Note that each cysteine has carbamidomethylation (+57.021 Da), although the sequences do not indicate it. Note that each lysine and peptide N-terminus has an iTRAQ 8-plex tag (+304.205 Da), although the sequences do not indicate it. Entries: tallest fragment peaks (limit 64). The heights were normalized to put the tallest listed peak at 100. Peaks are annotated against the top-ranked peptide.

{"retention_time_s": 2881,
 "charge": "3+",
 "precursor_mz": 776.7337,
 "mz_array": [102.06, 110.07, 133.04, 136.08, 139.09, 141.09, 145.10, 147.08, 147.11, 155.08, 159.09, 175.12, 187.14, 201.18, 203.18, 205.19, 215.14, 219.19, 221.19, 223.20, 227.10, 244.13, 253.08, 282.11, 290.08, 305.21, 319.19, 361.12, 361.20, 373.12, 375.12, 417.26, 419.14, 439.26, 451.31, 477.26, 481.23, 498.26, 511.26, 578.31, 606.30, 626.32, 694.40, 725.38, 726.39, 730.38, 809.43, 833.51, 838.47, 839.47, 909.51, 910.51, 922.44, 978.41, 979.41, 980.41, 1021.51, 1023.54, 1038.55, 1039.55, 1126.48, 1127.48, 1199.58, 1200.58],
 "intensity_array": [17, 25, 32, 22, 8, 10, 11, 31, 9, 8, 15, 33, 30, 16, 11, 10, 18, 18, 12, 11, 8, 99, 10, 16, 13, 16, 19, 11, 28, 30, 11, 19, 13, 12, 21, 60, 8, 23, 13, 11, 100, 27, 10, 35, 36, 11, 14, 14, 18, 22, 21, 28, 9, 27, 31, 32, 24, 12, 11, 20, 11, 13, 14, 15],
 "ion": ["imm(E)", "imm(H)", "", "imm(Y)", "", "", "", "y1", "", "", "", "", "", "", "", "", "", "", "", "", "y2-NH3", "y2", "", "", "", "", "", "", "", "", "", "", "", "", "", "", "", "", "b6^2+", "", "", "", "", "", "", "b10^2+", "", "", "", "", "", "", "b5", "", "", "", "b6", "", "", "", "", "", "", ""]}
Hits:
- EGMHYVPIIDPGISAAEPQ (confidence 75%)
Neutral mass: 2327.179 Da

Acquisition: Species sampled: Penaeus vannamei. Sample conditions: material: hepatopancreas; treatment: white spot syndrome virus infection; time: 12 h post infection. The digesting enzyme was trypsin. These spectra were measured on Q Exactive HF.